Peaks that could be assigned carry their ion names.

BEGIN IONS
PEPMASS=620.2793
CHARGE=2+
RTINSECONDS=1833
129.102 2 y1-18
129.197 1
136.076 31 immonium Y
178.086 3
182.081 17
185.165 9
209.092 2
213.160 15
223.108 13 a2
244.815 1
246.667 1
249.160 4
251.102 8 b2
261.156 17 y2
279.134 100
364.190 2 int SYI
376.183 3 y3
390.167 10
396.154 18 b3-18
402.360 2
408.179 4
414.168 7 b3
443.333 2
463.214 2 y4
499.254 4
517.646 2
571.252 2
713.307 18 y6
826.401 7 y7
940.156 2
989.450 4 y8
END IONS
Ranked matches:
1. YSYISYSN[+0.9840]NK (95%)
Mods: deamidation on N8
Mass error: -1.2 ppm
Explained intensity: 42%
Protein match: DDB1- and CUL4-associated factor 5 (DCAF5, Q96JK2)
Organism: Homo sapiens
Neutral mass: 1238.544 Da

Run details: Species of origin: Homo sapiens. Enzyme: trypsin. Ions fragmented via HCD.